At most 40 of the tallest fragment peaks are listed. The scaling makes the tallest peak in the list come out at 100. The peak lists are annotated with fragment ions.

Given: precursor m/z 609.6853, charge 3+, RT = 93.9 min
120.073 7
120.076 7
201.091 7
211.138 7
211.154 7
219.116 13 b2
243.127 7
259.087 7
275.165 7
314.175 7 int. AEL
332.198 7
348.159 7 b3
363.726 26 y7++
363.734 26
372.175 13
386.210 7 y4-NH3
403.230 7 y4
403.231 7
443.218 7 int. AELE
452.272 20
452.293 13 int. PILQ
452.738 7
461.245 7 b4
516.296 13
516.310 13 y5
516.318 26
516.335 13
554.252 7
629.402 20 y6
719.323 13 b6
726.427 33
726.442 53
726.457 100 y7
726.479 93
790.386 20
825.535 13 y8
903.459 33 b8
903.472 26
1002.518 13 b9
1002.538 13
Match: FAELEELAVVPILQAGK
ID confidence: 99%
Modified residues: none
Monoisotopic mass: 1826.0190 Da
Explained intensity: 41%
Bond coverage: 10 of 16
From protein: 50S ribosomal protein L31 (CHLRE_08g365400v5, A8J3Z3)
Residues: 99-115
Species: Chlamydomonas reinhardtii
Observed mass: 1826.034 Da
Stretches of unproven order: F1-A2, L7-A8, Q14-K17

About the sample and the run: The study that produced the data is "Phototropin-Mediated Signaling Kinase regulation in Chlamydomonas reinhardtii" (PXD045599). The sample material stems from Chlamydomonas reinhardtii. For digestion, trypsin was used. Acquisition instrument: TripleTOF 5600.